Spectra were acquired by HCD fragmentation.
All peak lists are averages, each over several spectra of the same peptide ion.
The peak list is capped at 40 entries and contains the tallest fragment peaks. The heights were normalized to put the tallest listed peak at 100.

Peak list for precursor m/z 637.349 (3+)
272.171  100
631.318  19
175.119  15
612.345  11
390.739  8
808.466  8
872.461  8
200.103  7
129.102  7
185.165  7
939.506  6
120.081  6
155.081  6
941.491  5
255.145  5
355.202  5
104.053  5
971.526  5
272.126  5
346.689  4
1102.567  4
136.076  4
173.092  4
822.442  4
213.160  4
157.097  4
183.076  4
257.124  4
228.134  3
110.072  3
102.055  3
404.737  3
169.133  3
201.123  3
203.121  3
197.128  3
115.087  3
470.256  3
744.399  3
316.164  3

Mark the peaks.
y1+ +R	175.119
y2+ +P	272.171
y5+ +PFD	631.318
y5++	316.164
y6+ +I	744.399
y8+ +GA	872.461
y9+ +V	971.526
y10+ +M	1102.567
b2+ +AQ	200.103
b3+ +G	257.124
b6+ +IKN	612.345
b7++ +P	355.202
b8+ +V	808.466
b8++	404.737
b9+ +M	939.506
b9++	470.256
y2-NH3+	255.145
b2-NH3+	183.076
b7-NH3++	346.689
internal VG-CO	129.102
internal VG	157.097
internal PV-CO	169.133
internal PV	197.128
internal VGA	228.134
immonium M	104.053
immonium F	120.081

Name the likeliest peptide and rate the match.
- AQGIKNPVMVGAIPFDPR	0.99